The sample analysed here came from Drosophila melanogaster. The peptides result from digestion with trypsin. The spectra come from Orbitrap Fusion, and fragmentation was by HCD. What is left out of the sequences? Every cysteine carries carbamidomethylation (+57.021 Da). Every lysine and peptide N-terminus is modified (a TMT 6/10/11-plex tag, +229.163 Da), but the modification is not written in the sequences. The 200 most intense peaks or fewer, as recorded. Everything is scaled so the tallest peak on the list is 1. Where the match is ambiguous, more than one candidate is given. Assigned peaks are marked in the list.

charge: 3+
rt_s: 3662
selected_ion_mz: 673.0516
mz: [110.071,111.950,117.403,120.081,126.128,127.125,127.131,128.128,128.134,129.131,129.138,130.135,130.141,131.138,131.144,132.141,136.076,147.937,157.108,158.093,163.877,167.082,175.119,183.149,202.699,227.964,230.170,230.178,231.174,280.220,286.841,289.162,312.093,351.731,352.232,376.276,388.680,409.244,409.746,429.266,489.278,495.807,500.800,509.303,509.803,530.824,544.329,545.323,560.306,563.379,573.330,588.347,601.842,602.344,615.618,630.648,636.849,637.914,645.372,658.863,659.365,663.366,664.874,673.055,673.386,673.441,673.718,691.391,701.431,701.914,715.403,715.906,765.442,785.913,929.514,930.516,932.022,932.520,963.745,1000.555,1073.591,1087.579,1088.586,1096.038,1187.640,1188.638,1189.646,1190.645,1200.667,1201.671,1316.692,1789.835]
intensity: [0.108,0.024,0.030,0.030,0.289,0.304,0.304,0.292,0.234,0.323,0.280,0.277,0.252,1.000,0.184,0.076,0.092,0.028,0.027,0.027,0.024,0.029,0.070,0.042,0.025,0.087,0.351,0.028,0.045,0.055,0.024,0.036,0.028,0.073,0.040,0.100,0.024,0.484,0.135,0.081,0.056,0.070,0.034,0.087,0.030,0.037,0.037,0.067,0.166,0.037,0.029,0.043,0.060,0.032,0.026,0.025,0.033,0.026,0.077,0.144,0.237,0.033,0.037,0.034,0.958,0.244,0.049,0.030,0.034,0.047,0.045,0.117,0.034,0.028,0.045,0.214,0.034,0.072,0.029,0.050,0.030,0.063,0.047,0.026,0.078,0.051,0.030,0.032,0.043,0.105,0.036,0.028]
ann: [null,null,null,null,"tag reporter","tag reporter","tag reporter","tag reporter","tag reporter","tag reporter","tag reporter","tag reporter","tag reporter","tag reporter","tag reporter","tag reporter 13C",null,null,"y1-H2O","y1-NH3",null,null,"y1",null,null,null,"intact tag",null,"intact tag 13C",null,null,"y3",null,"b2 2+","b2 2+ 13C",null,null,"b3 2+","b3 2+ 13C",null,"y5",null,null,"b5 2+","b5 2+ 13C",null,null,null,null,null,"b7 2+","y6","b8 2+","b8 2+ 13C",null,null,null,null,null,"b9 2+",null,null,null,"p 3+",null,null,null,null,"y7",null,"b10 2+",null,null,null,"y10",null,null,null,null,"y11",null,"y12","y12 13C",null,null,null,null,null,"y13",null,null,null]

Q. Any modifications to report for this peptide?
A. Nope.

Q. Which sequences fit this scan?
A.
#1 KDDLSAGGNLVSLGGR (0.99)

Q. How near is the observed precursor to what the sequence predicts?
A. Theory gives m/z 673.0529; the error is then -2.0 ppm.

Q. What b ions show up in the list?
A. b2, b3, b5, b7, b8, b9 and b10.

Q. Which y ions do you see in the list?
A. y1, y3, y5, y6, y7, y10, y11, y12 and y13.